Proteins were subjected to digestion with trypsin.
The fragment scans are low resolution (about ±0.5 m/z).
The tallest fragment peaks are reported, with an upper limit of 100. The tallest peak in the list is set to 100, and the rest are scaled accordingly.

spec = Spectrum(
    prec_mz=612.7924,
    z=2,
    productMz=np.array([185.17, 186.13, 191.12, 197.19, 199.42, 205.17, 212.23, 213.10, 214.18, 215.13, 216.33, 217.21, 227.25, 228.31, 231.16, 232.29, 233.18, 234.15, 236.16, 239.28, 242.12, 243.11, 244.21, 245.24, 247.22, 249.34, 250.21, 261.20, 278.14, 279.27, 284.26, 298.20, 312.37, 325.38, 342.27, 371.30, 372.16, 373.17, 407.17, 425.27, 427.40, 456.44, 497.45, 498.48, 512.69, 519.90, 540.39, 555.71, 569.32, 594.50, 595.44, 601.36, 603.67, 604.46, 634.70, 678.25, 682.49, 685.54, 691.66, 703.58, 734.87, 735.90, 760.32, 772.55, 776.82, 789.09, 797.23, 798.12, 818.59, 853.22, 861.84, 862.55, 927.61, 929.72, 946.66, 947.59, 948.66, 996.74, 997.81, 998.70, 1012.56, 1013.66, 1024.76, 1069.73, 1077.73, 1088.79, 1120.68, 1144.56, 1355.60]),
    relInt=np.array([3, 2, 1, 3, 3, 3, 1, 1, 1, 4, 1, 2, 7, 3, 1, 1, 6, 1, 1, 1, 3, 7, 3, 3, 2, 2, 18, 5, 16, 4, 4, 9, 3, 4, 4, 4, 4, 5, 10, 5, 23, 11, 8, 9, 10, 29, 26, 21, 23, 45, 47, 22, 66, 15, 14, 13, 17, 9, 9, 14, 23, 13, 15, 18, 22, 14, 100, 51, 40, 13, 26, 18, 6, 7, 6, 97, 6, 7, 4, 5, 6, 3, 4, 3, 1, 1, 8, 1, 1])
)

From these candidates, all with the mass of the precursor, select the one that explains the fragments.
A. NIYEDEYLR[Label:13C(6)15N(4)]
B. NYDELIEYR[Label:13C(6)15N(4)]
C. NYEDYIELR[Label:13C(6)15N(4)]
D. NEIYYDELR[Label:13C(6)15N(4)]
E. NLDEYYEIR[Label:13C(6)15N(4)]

Option C.

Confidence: near certain
Assigned peaks: y1 at 185.17, a2 at 250.21, b2-NH3 at 261.20, b2 at 278.14, y2 at 298.20, b3 at 407.17, y3 at 427.40, y4 at 540.39, prec-H2O++ at 603.67, b5 or y5-H2O at 685.54, y5 at 703.58, y6 at 818.59, b7 at 927.61, y7 at 947.59, y7 M+1 at 948.66, a8 at 1012.56